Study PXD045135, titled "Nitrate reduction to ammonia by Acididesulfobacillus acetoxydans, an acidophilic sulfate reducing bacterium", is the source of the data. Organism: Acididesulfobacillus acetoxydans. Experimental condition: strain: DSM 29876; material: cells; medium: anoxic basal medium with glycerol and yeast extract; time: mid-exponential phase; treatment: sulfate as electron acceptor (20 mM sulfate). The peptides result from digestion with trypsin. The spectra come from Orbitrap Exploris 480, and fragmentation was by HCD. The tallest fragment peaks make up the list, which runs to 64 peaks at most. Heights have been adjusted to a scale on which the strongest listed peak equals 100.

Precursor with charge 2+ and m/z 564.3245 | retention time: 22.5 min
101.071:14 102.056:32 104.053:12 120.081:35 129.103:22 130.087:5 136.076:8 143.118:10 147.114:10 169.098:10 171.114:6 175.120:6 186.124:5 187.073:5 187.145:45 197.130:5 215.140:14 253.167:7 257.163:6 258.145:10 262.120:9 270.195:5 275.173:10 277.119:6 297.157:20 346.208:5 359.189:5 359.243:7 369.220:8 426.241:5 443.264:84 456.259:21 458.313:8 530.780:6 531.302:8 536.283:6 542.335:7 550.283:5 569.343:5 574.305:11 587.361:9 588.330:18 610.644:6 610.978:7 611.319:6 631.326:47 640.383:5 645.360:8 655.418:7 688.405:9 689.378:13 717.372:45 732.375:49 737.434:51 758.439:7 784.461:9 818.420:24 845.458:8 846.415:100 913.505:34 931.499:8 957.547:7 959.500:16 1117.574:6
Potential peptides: {"TIEEIVAAGPK": "firm, 99%"}
Modified residues: none
Formula: C50H86N12O17
Calculated monoisotopic mass: 1126.6234 Da
Error: +9.8 ppm
Matched intensity: 30%
Organism: Acididesulfobacillus acetoxydans
Observed mass: 1126.634 Da
Peak annotations: 147.114 is y1, 443.264 is y5, 542.335 is y6, 655.418 is y7, 784.461 is y8, 913.505 is y9, 215.140 is b2, 129.103 is y1-H2O, 130.087 is y1-NH3, 426.241 is y5-NH3, 197.130 is b2-H2O, 187.145 is a2, 297.157 is AAGP internal, 102.056 is imm E
Likely co-fragmented peptide: IRFNGEELTGMPAQK [z=3] - 270.195 is b2, 275.173 is y2, 346.208 is y3, 574.305 is y5, 588.330 is b5, 631.326 is y6, 717.372 is b6, 732.375 is y7, 845.458 is y8, 846.415 is b7, 959.500 is b8, 1117.574 is b10